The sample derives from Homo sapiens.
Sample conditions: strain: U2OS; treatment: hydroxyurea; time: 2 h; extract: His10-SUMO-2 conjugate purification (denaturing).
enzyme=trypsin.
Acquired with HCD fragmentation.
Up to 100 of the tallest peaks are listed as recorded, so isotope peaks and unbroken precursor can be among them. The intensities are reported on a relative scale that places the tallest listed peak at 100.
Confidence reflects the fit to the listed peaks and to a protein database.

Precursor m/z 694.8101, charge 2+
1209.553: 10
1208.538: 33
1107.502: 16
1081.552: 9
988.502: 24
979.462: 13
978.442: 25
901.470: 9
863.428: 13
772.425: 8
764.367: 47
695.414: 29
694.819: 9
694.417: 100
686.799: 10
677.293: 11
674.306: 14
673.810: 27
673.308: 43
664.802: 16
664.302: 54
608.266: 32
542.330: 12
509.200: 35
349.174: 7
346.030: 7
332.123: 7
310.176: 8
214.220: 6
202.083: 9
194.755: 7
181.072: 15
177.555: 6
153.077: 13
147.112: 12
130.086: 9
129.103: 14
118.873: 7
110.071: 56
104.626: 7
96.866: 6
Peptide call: (+43.01)-HTEDVGVVC(+57.02)SDK [99%]
Mods: carbamylation on the N-terminus and carbamidomethylation on C9; Chemical formula: C55H89N17O23S; Monoisotopic mass: 1387.6038 Da; Error: +1.3 ppm; Cleavages seen: 9 of 11; From protein: Lysyl oxidase homolog 2 (LOXL2, Q9Y4K0); Location: 150-161; Taxon: Homo sapiens
Fragment matches: H immonium (110.071), y1-H2O (129.103), y1-NH3 (130.086), y1 (147.112), a1 (153.077), b1 (181.072), y3 (349.174), y4 (509.200), y5 (608.266), y7 (764.367), y8 (863.428), y9 (978.442), y10 (1107.502), y11 (1208.538)